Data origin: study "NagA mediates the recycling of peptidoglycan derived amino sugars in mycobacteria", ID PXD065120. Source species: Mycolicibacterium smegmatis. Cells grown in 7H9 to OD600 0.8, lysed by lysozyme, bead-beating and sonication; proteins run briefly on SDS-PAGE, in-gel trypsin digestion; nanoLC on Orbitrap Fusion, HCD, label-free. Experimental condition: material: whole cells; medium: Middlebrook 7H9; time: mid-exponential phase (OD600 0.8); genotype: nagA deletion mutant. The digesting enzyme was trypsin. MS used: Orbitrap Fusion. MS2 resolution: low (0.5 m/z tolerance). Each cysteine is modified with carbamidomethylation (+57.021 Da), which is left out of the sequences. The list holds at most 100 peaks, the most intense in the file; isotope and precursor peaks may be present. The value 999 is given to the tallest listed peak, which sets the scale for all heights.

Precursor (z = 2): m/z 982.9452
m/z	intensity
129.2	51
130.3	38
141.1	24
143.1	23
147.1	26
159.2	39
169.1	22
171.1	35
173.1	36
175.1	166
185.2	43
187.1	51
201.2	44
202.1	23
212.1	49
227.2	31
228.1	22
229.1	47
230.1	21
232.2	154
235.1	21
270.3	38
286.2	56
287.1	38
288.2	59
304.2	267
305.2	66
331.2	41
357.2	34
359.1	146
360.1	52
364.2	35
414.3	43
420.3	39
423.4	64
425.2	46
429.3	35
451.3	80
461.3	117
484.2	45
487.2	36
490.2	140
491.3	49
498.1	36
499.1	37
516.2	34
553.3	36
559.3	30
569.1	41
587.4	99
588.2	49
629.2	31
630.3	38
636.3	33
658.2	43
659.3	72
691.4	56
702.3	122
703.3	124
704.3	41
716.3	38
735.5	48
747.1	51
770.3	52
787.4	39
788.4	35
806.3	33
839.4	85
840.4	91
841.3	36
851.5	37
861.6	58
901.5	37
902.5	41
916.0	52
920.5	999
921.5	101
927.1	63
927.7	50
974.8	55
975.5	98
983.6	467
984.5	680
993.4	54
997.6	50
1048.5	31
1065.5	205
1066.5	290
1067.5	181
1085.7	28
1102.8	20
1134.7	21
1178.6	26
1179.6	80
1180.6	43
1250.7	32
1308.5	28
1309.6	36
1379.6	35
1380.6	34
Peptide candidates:
1. ATGEVEAELPEHPDADER (prob. 99%)
PTMs: none | Formula: C81H125N23O34 | Error: -0.0 ppm | Intensity explained: 22% | Bond coverage: 11 of 17 | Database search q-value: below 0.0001
Marked peaks:
- 173.1: b2
- 175.1: y1
- 212.1: b3-18
- 286.2: y2-18
- 304.2: y2
- 331.2: a4
- 359.1: b4
- 360.1: b4 isotope
- 490.2: y4
- 491.3: y4 isotope
- 559.3: a6
- 587.4: b6
- 630.3: a7
- 702.3: y6
- 787.4: b8
- 839.4: y7
- 997.6: b10
- 1048.5: y9-17
- 1065.5: y9
- 1178.6: y10